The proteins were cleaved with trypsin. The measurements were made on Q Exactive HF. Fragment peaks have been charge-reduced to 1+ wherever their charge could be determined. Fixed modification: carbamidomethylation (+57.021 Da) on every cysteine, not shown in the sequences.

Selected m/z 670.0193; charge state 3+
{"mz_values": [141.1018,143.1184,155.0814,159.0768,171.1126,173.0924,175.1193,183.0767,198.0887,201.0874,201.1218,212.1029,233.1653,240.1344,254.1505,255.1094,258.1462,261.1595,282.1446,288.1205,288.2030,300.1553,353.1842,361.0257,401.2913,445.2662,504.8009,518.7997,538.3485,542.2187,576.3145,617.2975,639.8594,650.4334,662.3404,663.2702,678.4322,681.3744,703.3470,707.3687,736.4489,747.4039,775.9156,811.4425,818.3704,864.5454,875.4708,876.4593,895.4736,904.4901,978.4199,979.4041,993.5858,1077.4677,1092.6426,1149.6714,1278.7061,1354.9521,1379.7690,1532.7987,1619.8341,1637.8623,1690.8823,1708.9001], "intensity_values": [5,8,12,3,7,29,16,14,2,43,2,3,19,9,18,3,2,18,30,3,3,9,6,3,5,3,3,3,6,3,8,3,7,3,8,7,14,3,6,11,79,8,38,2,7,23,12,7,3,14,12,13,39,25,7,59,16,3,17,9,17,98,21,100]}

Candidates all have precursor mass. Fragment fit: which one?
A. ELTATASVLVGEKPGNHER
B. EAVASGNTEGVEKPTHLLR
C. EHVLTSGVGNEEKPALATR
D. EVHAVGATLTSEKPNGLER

Answer: B

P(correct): 0.99
Marked peaks:
y1 175.1193
y2 288.2030
y3 401.2913
y4 538.3485
y6 736.4489
y7 864.5454
y8 993.5858
y9 1092.6426
y10 1149.6714
y11 1278.7061
y11^2 639.8594
y12 1379.7690
y13^2 747.4039
y14^2 775.9156
y15 1637.8623
y16 1708.9001
y17^2 904.4901
b2 201.0874
b3 300.1553
y4-NH3^2 261.1595
y12-H2O^2 681.3744
y14-H2O 1532.7987
y15-H2O 1619.8341
y16-H2O 1690.8823
y17-H2O^2 895.4736
b2-H2O 183.0767
b3-H2O 282.1446
b4-H2O 353.1842
a2 173.0924
int AV-CO 143.1184
int AS 159.0768
int AV 171.1126
int EK-H2O 240.1344
int EK 258.1462
int TEG 288.1205